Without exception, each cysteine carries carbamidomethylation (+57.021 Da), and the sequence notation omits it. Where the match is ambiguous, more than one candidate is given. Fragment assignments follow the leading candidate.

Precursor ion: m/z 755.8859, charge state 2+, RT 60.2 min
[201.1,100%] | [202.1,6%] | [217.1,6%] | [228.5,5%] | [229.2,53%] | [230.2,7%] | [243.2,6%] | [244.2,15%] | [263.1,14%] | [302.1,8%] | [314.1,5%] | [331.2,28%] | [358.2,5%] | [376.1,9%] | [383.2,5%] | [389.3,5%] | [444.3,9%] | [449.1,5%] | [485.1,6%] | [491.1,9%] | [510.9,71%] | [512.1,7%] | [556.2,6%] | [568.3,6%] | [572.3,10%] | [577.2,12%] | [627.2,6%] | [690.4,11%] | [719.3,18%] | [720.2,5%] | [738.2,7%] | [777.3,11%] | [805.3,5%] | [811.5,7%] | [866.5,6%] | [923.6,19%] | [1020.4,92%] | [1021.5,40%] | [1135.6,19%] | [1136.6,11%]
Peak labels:
y2 +PK 244.2
y3 +S 331.2
y4 +I 444.3
y5 +Q 572.3
y6 +F 719.3
y7 +F 866.5
y8 +G 923.6
y9 +P 1020.4
y9++ 510.9
y10 +D 1135.6
y10++ 568.3
b2 +DL 229.2
b3 +F 376.1
b4 +D 491.1
y3-NH3 314.1
b3-H2O 358.2
b6-H2O 627.2
a2 201.1
y6 13C 720.2
y9 13C 1021.5
y10 13C 1136.6
Assignment: DLFDPGFFQISPK
Confidence in the match: firm
Elemental formula: C73H103N15O20
Monoisotopic mass: 1509.7504 Da
Error: +4.5 ppm
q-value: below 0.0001
Protein: Polyketide synthase PksN (pksN, O31782)
Species: Bacillus subtilis
Measured neutral mass: 1509.757 Da
Order taken from the database: D1-L2, P12-K13

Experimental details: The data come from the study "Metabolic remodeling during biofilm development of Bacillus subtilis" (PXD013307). Source organism: Bacillus subtilis subsp. subtilis NCIB 3610 = ATCC 6051 = DSM 10. Experimental condition: strain: NCIB 3610; material: pellicle biofilm cells; time: 32 h. The protease used was trypsin. MS/MS fragmentation: HCD. Fragment masses are of low resolution, good to about 0.5 m/z.